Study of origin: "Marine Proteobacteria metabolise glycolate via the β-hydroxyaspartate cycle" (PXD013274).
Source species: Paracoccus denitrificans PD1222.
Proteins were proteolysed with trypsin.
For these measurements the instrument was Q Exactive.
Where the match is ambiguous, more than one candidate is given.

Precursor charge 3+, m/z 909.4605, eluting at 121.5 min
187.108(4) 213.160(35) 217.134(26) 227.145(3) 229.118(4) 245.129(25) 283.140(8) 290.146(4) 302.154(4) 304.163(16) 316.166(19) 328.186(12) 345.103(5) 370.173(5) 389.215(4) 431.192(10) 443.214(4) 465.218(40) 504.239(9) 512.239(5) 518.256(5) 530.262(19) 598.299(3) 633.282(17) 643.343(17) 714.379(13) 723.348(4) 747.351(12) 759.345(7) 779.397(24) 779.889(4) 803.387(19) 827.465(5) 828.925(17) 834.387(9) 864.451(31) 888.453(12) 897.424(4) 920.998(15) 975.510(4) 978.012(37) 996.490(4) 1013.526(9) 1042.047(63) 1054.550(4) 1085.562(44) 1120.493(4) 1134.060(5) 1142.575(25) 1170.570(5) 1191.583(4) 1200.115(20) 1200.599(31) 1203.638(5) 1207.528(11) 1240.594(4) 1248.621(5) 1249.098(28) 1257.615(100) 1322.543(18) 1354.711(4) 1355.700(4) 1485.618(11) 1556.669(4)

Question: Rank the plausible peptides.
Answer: VIDDNSGANLAVLAGEALDRVEAEER
Chance of being right: 0.99
Other possibilities: nothing close

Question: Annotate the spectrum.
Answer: b2 (213.160), int ID (229.118), y2 (304.163), b3 (328.186), int DDN (345.103), b4 (443.214), y4 (504.239), y5 (633.282), y14^2+ (779.397), y15^2+ (828.925), y16^2+ (864.451), y7 (888.453), y17^2+ (920.998), y18^2+ (978.012), y19^2+ (1013.526), y20^2+ (1042.047), y21^2+ (1085.562), y22-NH3^2+ (1134.060), y22^2+ (1142.575), y10-NH3 (1170.570), y23-NH3^2+ (1191.583), y23^2+ (1200.115), y24-H2O^2+ (1248.621), y24-NH3^2+ (1249.098), y24^2+ (1257.615)

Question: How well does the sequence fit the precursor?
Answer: The calculated m/z is 909.4579, so the error is +2.9 ppm.

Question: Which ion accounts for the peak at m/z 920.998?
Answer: You are looking at y17^2+ at m/z 920.998, which corresponds to the last 17 residues (LAVLAGEALDRVEAEER), charge 2+.

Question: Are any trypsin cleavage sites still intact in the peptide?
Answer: 1: after R20.